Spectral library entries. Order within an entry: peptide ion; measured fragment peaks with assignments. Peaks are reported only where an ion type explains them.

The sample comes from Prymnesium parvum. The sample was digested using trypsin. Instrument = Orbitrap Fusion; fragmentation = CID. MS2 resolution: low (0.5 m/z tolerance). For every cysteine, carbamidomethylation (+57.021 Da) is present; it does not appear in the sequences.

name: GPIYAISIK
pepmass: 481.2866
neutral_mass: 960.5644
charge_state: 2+
mass: [147.11, 155.15, 240.18, 260.25, 268.16, 347.18, 403.19, 404.26, 431.22, 460.32, 472.31, 502.34, 531.33, 615.26, 694.46, 702.47, 797.51, 807.54]
rel_int: [0.03, 0.13, 0.12, 0.03, 0.19, 0.18, 0.11, 0.15, 0.10, 0.15, 0.26, 0.09, 0.34, 0.11, 1.00, 0.04, 0.04, 0.24]
annotation: ["y1", "b2", "a3", "y2", "b3", "y3", "a4", "y7^2+", "b4", "y4", "precursor-18^2+", "b5", "y5", "b6", "y6", "b7", "b8-18", "y7"]
Estimated confidence: very strong

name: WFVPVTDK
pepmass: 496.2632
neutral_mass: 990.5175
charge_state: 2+
mass: [306.19, 317.14, 334.15, 416.19, 433.23, 434.28, 487.22, 559.33, 560.28, 658.41, 659.39, 805.45]
rel_int: [0.50, 0.09, 0.78, 0.05, 0.48, 0.13, 0.05, 0.82, 0.27, 1.00, 0.38, 0.13]
annotation: ["a2", "b2-17", "b2", "b3-17", "b3", "b3 isotope", "precursor-18^2+", "y5", "y5 isotope", "y6", "y6 isotope", "y7"]
Estimated confidence: very strong

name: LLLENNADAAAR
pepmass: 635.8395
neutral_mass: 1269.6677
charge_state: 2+
mass: [199.20, 227.18, 246.17, 317.25, 340.22, 388.29, 441.33, 469.33, 503.27, 522.81, 574.32, 627.32, 680.34, 688.35, 751.48, 802.36, 803.39, 883.45, 931.40, 932.39, 1025.46, 1044.52, 1045.57, 1096.66]
rel_int: [0.12, 0.25, 0.11, 0.12, 0.15, 0.10, 0.04, 0.16, 0.21, 0.66, 0.21, 1.00, 0.06, 0.14, 0.05, 0.48, 0.15, 0.07, 0.42, 0.12, 0.06, 0.43, 0.13, 0.07]
annotation: ["a2", "b2", "y2", "y3", "b3", "y4", "a4", "b4", "y5", "y10^2+", "y6", "precursor-18^2+", "b6-17", "y7", "b7-17", "y8", "y8 isotope", "b8", "y9", "y9 isotope", "b10", "y10", "y10 isotope", "b11"]
Estimated confidence: very strong